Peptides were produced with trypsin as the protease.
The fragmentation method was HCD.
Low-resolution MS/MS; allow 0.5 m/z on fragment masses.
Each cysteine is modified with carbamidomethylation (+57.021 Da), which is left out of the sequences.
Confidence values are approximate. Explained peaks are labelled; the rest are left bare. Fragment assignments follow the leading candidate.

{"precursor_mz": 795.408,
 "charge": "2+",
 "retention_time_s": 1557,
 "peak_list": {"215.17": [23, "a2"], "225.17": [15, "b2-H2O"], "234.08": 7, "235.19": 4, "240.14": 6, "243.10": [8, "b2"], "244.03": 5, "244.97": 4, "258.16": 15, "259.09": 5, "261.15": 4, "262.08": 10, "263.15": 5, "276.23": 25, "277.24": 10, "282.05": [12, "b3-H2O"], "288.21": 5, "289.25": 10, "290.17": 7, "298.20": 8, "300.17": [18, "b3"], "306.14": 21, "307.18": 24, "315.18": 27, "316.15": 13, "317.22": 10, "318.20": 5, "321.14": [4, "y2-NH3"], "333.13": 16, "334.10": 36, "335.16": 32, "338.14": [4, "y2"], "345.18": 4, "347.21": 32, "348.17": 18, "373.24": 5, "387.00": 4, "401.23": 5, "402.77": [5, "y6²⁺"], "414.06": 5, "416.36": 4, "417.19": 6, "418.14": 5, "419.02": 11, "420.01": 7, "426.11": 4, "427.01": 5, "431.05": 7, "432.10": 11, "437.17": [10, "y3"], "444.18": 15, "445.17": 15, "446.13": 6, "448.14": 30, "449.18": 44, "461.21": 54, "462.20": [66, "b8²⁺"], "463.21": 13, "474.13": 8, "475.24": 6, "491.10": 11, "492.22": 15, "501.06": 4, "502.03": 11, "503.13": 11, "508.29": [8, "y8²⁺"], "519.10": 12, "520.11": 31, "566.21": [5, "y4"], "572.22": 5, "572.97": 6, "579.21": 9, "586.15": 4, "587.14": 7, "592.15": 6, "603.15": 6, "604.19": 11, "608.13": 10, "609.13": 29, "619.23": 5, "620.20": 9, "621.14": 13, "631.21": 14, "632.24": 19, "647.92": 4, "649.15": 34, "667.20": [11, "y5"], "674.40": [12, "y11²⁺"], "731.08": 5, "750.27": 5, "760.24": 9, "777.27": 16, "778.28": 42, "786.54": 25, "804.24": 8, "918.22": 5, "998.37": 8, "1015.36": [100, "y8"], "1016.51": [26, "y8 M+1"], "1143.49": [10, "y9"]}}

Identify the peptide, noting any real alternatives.
EIGFKPNHTEVYR
Posterior probability: 99%